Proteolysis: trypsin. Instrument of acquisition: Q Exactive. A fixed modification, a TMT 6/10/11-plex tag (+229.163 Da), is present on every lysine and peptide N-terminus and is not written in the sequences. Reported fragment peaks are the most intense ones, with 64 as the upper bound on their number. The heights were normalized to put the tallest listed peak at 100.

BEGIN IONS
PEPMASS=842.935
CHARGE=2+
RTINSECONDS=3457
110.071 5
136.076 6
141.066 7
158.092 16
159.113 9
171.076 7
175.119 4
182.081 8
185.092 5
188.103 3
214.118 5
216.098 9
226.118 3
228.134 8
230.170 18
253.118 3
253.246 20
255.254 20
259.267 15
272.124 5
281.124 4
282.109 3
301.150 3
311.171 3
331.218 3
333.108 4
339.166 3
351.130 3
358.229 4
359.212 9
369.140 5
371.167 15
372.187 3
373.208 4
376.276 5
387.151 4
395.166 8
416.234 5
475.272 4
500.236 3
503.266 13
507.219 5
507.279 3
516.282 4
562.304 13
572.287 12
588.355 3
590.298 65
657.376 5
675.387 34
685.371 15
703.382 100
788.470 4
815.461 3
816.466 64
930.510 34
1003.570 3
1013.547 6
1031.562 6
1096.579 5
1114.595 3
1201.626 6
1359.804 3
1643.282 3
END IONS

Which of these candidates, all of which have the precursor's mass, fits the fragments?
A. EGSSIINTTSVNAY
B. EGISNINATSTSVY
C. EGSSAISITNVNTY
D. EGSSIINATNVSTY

A, EGSSIINTTSVNAY. Ion types: b and y; matched: 10 for A, 3 for B, 5 for C and 8 for D.

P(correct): 99%
Fragment matches:
y1+ +Y: 182.081
y2+ +A: 253.118
b1+ +E: 359.212
b2+ +G: 416.234
b3+ +S: 503.266
b4+ +S: 590.298
b5+ +I: 703.382
b6+ +I: 816.466
b7+ +N: 930.510
b8+ +T: 1031.562
b4-H2O+: 572.287
b5-H2O+: 685.371
b8-H2O+: 1013.547
b9-H2O+: 1114.595
b10-H2O+: 1201.626
a1+: 331.218
a3+: 475.272
a4+: 562.304
a5+: 675.387
a6+: 788.470
int(NT-CO): 188.103
int(VN): 214.118
int(NT): 216.098
int(IN): 228.134
int(SVN): 301.150
int(SVNA): 372.187
immonium Y: 136.076
whole tag: 230.170